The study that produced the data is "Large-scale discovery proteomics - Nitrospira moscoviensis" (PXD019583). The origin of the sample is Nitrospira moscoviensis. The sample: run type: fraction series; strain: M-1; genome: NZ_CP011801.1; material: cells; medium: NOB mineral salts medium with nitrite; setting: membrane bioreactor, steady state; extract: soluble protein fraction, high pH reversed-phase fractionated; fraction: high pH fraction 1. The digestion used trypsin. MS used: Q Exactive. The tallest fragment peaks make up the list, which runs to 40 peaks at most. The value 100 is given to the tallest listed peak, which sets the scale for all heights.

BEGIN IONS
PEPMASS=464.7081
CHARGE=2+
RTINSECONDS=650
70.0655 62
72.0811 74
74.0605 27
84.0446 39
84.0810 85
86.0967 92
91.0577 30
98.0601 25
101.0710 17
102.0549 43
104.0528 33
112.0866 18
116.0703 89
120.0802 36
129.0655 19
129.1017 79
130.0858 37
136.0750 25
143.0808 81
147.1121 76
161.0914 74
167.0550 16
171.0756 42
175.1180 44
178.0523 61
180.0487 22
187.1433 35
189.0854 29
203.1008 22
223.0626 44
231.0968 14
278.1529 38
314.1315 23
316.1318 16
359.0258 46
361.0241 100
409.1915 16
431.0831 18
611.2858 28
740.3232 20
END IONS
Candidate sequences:
* STETTMMK [0.99]
Mods: none | Precursor mass error: -2.7 ppm | Bond coverage: 5 of 7 | Species: Nitrospira moscoviensis | Precursor neutral mass: 927.402 Da | Order not fixed by the main ion series: S1-T2
Annotation: y1 (147.1121), y2 (278.1529), y3 (409.1915), y5 (611.2858), y6 (740.3232), b2 (189.0854), y1-18 (129.1017), y1-17 (130.0858), b2-18 (171.0756), a2 (161.0914), immonium T (74.0605), immonium E-18 (84.0446), immonium K-17 (84.0810), immonium E (102.0549), immonium M (104.0528)